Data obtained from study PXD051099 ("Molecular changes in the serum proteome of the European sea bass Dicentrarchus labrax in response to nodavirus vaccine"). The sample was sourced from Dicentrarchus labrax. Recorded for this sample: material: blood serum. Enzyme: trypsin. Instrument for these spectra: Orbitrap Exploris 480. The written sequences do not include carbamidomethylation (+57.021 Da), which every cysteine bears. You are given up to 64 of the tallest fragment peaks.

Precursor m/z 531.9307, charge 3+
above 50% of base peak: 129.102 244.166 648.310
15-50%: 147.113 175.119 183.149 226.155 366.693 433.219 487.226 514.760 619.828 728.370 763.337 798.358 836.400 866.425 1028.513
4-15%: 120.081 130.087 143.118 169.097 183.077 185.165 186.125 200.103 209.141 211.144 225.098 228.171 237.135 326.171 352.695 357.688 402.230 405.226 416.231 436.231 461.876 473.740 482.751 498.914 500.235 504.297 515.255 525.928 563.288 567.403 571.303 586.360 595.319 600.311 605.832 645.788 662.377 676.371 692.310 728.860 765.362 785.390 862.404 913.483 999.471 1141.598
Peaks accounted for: imm(F) = 120.08, y1 = 175.12, b2 = 225.10, b6-H2O^2 = 357.69, b6^2 = 366.69, b7^2 = 416.23, y3 = 436.23, b8^2 = 473.74, y8^2 = 500.24, p-H2O^3 = 525.93, b5 = 595.32, y5 = 648.31, y12^2 = 728.86, y6 = 763.34, y7 = 862.40, y8 = 999.47
Possible identities:
#1 HSEKIHVDPDNFR (prob. 0.50)
#2 HSEKLHVDPDNFR (prob. 0.50)
The sequence fits with Ile and with Leu.
Likely also present: SRQDIQGKDPIIPK/3 at m/z 532.30, with y1 = 147.11, y2 = 244.17, b4 = 487.23, b5 = 600.31, b6 = 728.37, b7 = 785.39, b8 = 913.48, b9 = 1028.51